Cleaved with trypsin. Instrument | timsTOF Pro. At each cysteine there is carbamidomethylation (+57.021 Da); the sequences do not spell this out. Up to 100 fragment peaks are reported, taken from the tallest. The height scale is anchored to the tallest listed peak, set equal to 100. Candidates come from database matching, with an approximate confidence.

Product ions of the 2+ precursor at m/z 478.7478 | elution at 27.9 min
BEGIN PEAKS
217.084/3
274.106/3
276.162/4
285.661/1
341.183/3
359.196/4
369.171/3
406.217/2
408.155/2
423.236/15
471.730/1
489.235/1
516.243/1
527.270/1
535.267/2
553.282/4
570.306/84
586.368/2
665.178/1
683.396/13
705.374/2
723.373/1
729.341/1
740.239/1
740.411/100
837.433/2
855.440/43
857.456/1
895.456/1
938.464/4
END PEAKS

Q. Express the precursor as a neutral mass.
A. (m/z − 1.00728) × 2 = 955.481 Da.

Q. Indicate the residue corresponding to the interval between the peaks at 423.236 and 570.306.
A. Here the gap is 147.070, a match for phenylalanine (F) with its residue mass of 147.068.

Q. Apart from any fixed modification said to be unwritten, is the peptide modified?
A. No, nothing to report.

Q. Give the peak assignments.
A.
  276.162 y2 +TR
  423.236 y3 +F
  570.306 y4 +F
  285.661 y4^2
  683.396 y5 +L
  740.411 y6 +G
  855.440 y7 +D
  217.084 b2 +TD
  274.106 b3 +G
  553.282 y4-NH3
  723.373 y6-NH3
  837.433 y7-H2O
  369.171 b4-H2O
  516.243 b5-H2O

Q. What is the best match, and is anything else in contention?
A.
1. TDGLFFTR | very strong, 99%

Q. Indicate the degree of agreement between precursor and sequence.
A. Calculated m/z 478.7454 implies an error of +4.9 ppm.

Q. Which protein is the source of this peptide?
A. Plasma membrane ATPase (L917_03769, W2LPP5), residues 803 to 810; it is shared, with other genes numbering 1.